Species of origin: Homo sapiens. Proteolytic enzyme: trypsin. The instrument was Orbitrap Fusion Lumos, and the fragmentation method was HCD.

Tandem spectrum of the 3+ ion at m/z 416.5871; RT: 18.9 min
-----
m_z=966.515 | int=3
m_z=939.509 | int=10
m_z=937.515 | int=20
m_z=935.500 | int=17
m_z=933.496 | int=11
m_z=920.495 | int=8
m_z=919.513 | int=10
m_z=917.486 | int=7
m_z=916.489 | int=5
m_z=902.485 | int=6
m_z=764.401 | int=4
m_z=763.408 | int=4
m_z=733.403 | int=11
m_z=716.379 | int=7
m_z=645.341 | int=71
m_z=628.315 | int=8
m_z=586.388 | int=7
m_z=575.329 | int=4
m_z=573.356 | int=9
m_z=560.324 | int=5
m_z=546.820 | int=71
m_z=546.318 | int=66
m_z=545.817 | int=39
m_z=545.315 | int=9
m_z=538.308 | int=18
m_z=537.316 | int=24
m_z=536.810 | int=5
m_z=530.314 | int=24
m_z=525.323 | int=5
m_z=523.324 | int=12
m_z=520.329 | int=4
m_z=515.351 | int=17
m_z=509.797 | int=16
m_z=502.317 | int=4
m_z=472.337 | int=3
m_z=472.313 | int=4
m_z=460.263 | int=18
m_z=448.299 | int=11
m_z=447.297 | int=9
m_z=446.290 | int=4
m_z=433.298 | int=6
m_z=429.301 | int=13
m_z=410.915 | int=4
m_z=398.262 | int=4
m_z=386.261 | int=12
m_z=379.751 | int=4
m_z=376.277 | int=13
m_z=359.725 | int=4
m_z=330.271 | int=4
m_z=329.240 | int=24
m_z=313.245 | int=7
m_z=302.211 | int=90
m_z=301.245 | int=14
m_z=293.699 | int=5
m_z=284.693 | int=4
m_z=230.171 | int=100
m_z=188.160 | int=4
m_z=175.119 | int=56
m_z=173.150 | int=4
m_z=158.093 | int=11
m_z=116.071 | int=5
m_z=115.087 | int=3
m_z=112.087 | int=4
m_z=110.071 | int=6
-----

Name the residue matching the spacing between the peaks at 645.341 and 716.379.
The step is 71.038; alanine (A) has residue mass 71.037 and matches it.

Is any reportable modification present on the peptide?
Yes. Present: a TMT 6/10/11-plex tag on the N-terminus and a TMT 6/10/11-plex tag on K6.

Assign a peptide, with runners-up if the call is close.
[+229.1629]-VSNDAK[+229.1629]R (confidence 99%)

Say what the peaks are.
R-NH3 immonium at 112.087, y1-NH3 at 158.093, y1 at 175.119, intact tag at 230.171, y3-NH3^2 at 293.699, a1 at 301.245, y3^2 at 302.211, b1 at 329.240, y4^2 at 359.725, b2-H2O at 398.262, parent-NH3^3 at 410.915, internal AK[+229.1629] at 429.301, y6^2 at 460.263, a3 at 502.317, y2-NH3 at 515.351, b3 at 530.314, y3-NH3 at 586.388, b4-NH3 at 628.315, b4 at 645.341, b5 at 716.379, y6-NH3 at 902.485, y6 at 919.513

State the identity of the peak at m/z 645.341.
The signal at m/z 645.341 corresponds to b4, namely the first 4 residues (VSND), charge 1+.

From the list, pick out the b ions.
b1, b3, b4 and b5.

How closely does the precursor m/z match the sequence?
We calculate m/z 416.5873, so the error is -0.4 ppm.

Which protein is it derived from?
Protein disulfide-isomerase A4 (PDIA4, P13667), residues 402 to 408.